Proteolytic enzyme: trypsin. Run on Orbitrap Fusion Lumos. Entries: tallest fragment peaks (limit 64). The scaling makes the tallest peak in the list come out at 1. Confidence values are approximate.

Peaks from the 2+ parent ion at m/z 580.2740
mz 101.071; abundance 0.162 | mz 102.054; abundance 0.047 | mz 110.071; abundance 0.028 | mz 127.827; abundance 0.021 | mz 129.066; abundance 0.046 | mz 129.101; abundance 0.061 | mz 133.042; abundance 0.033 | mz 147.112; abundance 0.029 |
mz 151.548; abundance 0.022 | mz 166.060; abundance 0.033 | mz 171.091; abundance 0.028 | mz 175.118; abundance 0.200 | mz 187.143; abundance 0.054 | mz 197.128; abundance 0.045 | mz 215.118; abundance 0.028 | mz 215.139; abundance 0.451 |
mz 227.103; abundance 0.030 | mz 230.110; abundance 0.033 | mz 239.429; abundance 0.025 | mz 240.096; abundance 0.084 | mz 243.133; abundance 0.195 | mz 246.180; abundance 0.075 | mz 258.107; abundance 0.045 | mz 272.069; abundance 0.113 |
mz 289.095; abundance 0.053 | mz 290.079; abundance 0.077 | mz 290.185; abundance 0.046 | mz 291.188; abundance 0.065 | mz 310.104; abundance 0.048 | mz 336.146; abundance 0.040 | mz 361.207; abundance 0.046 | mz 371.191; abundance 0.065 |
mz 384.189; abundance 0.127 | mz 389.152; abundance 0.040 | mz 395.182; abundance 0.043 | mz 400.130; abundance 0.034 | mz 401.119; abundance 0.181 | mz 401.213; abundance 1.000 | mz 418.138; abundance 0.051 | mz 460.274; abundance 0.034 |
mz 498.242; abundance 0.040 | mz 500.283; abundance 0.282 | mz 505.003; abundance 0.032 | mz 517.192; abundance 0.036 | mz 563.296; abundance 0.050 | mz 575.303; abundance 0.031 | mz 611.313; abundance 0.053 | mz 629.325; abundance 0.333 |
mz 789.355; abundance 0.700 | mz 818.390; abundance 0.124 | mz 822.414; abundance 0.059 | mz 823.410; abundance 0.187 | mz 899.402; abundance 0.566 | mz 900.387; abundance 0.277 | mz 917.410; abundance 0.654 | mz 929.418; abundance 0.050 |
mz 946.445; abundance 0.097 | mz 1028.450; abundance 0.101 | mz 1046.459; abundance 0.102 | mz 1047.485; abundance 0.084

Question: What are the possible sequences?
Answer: LEQC(+57.02)EVPER
Posterior probability: 99%
Not ruled out: nothing close

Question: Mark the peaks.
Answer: 175.12 -> y1 | 401.21 -> y3 | 500.28 -> y4 | 629.33 -> y5 | 789.36 -> y6 | 395.18 -> y6^2+ | 917.41 -> y7 | 1046.46 -> y8 | 243.13 -> b2 | 371.19 -> b3 | 384.19 -> y3-NH3 | 611.31 -> y5-H2O | 899.40 -> y7-H2O | 900.39 -> y7-NH3 | 1028.45 -> y8-H2O | 215.14 -> a2 | 197.13 -> internal VP | 227.10 -> internal PE | 240.10 -> internal EQ-H2O | 258.11 -> internal EQ | 272.07 -> internal C(+57.02)E-H2O | 289.10 -> internal QC(+57.02) | 290.08 -> internal C(+57.02)E | 400.13 -> internal EQC(+57.02)-H2O | 418.14 -> internal EQC(+57.02) | 101.07 -> Q immonium | 102.05 -> E immonium | 133.04 -> C(cam) immonium

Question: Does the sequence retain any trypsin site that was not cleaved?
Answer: Count: 0.